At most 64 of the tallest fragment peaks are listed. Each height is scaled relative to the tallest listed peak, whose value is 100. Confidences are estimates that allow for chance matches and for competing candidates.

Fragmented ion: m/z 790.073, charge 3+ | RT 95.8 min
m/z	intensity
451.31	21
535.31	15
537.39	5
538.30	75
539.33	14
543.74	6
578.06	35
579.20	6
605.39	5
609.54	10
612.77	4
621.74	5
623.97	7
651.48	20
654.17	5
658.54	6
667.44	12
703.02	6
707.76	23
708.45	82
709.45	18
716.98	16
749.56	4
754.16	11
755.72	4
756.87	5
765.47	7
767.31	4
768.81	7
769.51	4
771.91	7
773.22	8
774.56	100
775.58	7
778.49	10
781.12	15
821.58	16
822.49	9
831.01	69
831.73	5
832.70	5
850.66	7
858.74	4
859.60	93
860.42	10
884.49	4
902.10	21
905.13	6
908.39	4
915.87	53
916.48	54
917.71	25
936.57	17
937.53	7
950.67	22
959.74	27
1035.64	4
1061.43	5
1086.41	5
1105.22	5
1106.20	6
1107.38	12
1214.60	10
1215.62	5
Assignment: (+304.21)-TEPHDSDC(+57.02)SVDLGISK(+304.21), 99%
PTMs: a TMTpro tag on the N-terminus, carbamidomethylation on C8 and a TMTpro tag on K16; Share of listed intensity explained: 67%; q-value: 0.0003; Neutral mass: 2367.197 Da; Order not fixed by the main ion series: T1-E2, P3-H4, S6-D7
Marked peaks: 451.31 (y1), 538.30 (y2), 651.48 (y3), 708.45 (y4), 821.58 (y5), 936.57 (y6), 1035.64 (y7), 535.31 (b2), 769.51 (b4), 884.49 (b5), 1086.41 (b7), 543.74 (b7 2+), 623.97 (b8 2+), 667.44 (b9 2+), 716.98 (b10 2+), 774.56 (b11 2+), 831.01 (b12 2+), 859.60 (b13 2+), 915.87 (b14 2+), 959.74 (b15 2+), 707.76 (b10-H2O 2+), 950.67 (b15-H2O 2+), 539.33 (y2 M+1), 709.45 (y4 M+1), 822.49 (y5 M+1), 937.53 (y6 M+1)

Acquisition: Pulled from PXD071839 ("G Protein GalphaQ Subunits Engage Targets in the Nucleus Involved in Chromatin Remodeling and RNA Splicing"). The sample is from Homo sapiens. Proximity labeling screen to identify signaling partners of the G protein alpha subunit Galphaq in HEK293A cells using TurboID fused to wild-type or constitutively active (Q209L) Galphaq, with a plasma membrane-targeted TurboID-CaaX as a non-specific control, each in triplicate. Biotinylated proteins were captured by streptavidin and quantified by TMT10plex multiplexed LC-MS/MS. Conditions of this sample: strain: HEK293A; material: cells; extract: streptavidin pulldown of biotinylated proteins; multiplexed conditions: Galphaq(Q209L)-TurboID, Galphaq(wild type)-TurboID, TurboID-CaaX control. Digestion protease: trypsin. Instrument: Orbitrap Fusion; fragmentation: CID. Low-resolution MS/MS; allow 0.5 m/z on fragment masses.